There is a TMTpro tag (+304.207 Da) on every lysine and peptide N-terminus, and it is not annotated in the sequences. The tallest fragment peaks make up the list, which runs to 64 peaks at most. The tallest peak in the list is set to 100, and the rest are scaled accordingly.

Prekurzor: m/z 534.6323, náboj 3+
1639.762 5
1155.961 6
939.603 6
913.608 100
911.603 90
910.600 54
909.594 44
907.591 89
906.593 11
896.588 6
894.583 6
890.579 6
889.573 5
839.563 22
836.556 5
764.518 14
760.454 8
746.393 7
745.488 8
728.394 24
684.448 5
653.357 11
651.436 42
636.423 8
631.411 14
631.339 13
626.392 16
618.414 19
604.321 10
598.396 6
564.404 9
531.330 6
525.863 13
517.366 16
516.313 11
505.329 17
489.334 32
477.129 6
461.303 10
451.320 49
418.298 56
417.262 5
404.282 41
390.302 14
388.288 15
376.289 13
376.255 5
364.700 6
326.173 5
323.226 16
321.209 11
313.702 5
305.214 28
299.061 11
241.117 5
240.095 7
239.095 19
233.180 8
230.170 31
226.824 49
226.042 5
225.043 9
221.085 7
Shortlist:
* VLNENPDLVER (prob. 0.90)
Molecular formula: C63[13C]7H117N17[15N]2O23
Theoretical neutral mass: 1600.8745 Da
Error: +0.3 ppm
Intensity explained: 15%
Cleavages seen: 7 of 10
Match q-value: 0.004
Species: Bdellovibrio bacteriovorus
Observed mass: 1600.875 Da
Order not shown by the fragments: L8-R11
Identified fragments:
| m/z | ion |
|---|---|
| 305.214 | cleaved tag |
| 364.700 | y(6)(2+) |
| 376.289 | a(1) |
| 404.282 | b(1) |
| 516.313 | y(4) |
| 517.366 | b(2) |
| 631.339 | y(5) |
| 631.411 | b(3) |
| 728.394 | y(6) |
| 760.454 | b(4) |

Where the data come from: The sample was taken from Bdellovibrio bacteriovorus HD100. The sample: strain: HD100 and K-12 MG1655; material: cell pellet; genotype: wild type; medium: Ca/HEPES buffer. Cleavage enzyme: trypsin. MS instrument: Orbitrap Fusion Lumos.